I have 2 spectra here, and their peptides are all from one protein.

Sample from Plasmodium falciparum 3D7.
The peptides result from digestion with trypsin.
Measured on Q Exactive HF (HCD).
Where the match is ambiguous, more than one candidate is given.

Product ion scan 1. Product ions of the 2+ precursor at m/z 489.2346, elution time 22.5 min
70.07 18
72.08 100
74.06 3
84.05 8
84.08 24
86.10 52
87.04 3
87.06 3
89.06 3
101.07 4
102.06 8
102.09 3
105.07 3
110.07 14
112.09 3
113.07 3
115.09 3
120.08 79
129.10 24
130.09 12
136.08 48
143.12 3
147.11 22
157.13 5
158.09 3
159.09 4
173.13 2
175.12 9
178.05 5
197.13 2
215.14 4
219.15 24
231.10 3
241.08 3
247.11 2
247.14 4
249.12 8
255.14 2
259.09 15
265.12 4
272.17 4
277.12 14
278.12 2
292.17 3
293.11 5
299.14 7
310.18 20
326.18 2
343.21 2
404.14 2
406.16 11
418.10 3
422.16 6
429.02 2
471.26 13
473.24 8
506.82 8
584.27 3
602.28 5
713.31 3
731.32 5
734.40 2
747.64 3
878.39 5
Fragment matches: 147.11 is y1 | 310.18 is y2 | 473.24 is y3 | 602.28 is y4 | 731.32 is y5 | 878.39 is y6 | 247.14 is b2 | 129.10 is y1-H2O | 130.09 is y1-NH3 | 292.17 is y2-H2O | 584.27 is y4-H2O | 713.31 is y5-H2O | 219.15 is a2 | 231.10 is internal EE-CO | 241.08 is internal EE-H2O | 249.12 is internal FE-CO | 259.09 is internal EE | 265.12 is internal EY-CO | 277.12 is internal FE | 293.11 is internal EY | 404.14 is internal EEY-H2O | 406.16 is internal FEE | 422.16 is internal EEY | 72.08 is imm. V | 84.05 is imm. E-H2O | 84.08 is imm. K-NH3 | 102.06 is imm. E | 120.08 is imm. F | 136.08 is imm. Y
Putative peptide: VFEEYYK (confidence 99%)

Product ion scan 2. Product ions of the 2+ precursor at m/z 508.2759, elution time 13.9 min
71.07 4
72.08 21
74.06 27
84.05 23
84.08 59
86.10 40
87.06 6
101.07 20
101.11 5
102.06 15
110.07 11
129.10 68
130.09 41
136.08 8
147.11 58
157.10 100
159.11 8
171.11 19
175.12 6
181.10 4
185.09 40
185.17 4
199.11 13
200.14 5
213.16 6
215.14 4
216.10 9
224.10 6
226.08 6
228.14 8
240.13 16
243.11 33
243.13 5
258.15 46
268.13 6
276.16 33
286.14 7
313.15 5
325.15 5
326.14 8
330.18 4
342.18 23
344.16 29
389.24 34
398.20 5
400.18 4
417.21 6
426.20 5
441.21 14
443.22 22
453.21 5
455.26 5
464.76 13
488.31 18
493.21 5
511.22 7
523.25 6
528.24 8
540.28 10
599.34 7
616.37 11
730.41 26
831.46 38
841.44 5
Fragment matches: 147.11 is y1 | 276.16 is y2 | 389.24 is y3 | 488.31 is y4 | 616.37 is y5 | 730.41 is y6 | 831.46 is y7 | 464.76 is y8^2+ | 185.09 is b2 | 286.14 is b3 | 400.18 is b4 | 528.24 is b5 | 129.10 is y1-H2O | 130.09 is y1-NH3 | 599.34 is y5-NH3 | 268.13 is b3-H2O | 511.22 is b5-NH3 | 157.10 is a2 | 258.15 is a3 | 171.11 is internal PT-CO | 181.10 is internal PT-H2O | 185.17 is internal VI-CO | 199.11 is internal PT | 200.14 is internal QV-CO | 213.16 is internal VI | 215.14 is internal IE-CO | 216.10 is internal TN | 228.14 is internal QV | 243.11 is internal NQ | 243.13 is internal IE | 313.15 is internal PTN | 326.14 is internal TNQ-H2O | 342.18 is internal NQV | 344.16 is internal TNQ | 441.21 is internal PTNQ | 443.22 is internal TNQV | 455.26 is internal NQVI | 540.28 is internal PTNQV | 72.08 is imm. V | 74.06 is imm. T | 84.05 is imm. E-H2O | 84.08 is imm. K-NH3 | 86.10 is imm. L/I | 87.06 is imm. N | 101.07 is imm. Q | 101.11 is imm. K | 102.06 is imm. E
Putative peptide: SPTNQVIEK (confidence 99%)

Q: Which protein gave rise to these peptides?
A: Cullin-1, putative (PF3D7_0811000, Q8IAU5).

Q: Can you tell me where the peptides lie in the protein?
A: VFEEYYK (630-636), SPTNQVIEK (797-805).

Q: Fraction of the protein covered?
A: 16 of the 829 residues, or 2%.